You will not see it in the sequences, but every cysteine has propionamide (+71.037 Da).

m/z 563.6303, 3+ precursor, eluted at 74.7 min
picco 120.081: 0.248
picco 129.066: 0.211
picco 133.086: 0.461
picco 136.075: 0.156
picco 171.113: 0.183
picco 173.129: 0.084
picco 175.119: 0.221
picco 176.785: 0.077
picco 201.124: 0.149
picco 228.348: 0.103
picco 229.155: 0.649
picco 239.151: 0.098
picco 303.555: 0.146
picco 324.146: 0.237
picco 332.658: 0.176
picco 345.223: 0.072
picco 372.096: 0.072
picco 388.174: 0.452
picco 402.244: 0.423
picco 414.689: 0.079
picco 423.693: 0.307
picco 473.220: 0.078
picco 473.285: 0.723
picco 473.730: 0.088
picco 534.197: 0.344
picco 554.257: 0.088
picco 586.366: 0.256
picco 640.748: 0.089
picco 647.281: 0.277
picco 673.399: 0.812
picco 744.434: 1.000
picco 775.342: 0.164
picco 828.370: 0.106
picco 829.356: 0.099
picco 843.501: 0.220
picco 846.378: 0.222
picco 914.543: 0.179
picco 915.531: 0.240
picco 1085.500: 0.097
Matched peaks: 175.12 y1 +R; 345.22 y3 +GI; 402.24 y4 +G; 473.29 y5 +A; 586.37 y6 +I; 673.40 y7 +S; 744.43 y8 +A; 843.50 y9 +V; 914.54 y10 +A; 534.20 b5; 647.28 b6 +L; 775.34 b7 +Q; 846.38 b8 +A; 828.37 b8-H2O; 829.36 b8-NH3; 1085.50 b11-H2O; 129.07 int AG; 171.11 int GL; 173.13 int SI-CO; 201.12 int SI
Candidates:
  QCSSGLQAVASIAGGIR (prob. 0.99)
Chemical formula: C69H121N23O24S
Precursor mass error: +0.9 ppm
Matched intensity: 60%
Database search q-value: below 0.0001
Source protein: Acetyl-CoA acyltransferase 1 (ACAA1, Q3ZC41)
Order not shown by the fragments: Q1-G5, G15-I16

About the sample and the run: Source organism: Bos taurus. Cleavage enzyme: trypsin. The instrument used was Q Exactive HF.